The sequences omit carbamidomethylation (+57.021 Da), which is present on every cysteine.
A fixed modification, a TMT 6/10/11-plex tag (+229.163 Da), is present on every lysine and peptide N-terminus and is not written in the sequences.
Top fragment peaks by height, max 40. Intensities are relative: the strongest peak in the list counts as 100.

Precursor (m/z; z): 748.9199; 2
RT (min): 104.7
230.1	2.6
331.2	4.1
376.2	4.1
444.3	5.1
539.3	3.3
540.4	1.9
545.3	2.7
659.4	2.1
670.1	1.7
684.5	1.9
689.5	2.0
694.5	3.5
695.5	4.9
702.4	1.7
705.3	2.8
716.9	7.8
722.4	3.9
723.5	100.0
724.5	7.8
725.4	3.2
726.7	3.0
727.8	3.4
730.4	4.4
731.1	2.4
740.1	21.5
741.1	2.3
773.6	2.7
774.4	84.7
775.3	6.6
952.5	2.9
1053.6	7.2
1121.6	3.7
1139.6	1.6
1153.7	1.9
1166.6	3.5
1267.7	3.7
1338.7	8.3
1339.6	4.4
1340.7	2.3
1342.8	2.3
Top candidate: TITNDPSYK
Confidence: 99%
PTMs: only the fixed ones | Chemical formula: C61[13C]8H111N13[15N]2O21 | Precursor error: -2.4 ppm | Explained intensity: 76% | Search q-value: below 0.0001 | Measured neutral mass: 1495.825 Da | Stretches of unproven order: P6-S7
Identified fragments:
723.5	y4
774.4	b5
740.1	prec-18^2+
724.5	y4 iso1
1053.6	y7
775.3	b5 iso1
444.3	b2
331.2	b1
376.2	y1
1121.6	b8
1166.6	y8
539.3	y2
952.5	y6
545.3	b3
659.4	b4

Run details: The sample was sourced from Rattus norvegicus. Sample details: strain: Han Wistar (RjHan:WI); time: 12 weeks on diet; diet: CDAA and CSAA animals mixed in one TMT plex. Proteolysis: trypsin. Fragment spectra were generated by CID and measured on Orbitrap Fusion Lumos. MS2 resolution: low (0.5 m/z tolerance).